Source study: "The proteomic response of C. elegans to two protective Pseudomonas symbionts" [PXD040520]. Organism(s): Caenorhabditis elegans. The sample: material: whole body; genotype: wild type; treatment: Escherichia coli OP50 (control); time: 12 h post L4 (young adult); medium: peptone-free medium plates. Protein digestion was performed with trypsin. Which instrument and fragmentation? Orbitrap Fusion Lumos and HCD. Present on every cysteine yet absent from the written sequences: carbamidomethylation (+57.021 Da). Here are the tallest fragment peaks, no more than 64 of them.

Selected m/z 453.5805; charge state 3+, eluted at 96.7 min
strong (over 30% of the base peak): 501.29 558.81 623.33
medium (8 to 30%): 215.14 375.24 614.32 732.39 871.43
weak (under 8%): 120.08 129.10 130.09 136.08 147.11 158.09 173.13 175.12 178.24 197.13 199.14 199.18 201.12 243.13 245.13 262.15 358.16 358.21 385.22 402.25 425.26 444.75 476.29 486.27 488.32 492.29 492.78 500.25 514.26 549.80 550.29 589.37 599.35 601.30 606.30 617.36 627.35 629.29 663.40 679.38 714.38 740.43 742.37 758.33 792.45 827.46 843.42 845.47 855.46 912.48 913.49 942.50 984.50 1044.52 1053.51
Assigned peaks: 175.12 (y1), 262.15 (y2), 375.24 (y3), 488.32 (y4), 617.36 (y5), 732.39 (y6), 444.75 (y7++), 501.29 (y8++), 558.81 (y9++), 623.33 (y10++), 243.13 (b2), 358.16 (b3), 627.35 (b5), 742.37 (b6), 984.50 (b8), 158.09 (y1-NH3), 245.13 (y2-NH3), 358.21 (y3-NH3), 599.35 (y5-H2O), 714.38 (y6-H2O), 492.29 (y8-H2O++), 492.78 (y8-NH3++), 549.80 (y9-H2O++), 550.29 (y9-NH3++), 614.32 (y10-H2O++), 215.14 (a2), 173.13 (internal LS-CO), 201.12 (internal LS), 385.22 (internal DLR), 500.25 (internal DLRD), 514.26 (internal EDLR)
Interpretation: LEDLRDEILSR [near certain]
Modifications: none; Molecular formula: C57H99N17O21; Error: -0.3 ppm; Matched intensity: 85%; Bonds covered: 10 of 10; Source protein: Myosin-3 (myo-3, P12844); Position in protein: 786-796; Protein's organism: Caenorhabditis elegans; Precursor neutral mass: 1357.720 Da; Order not fixed by the main ion series: none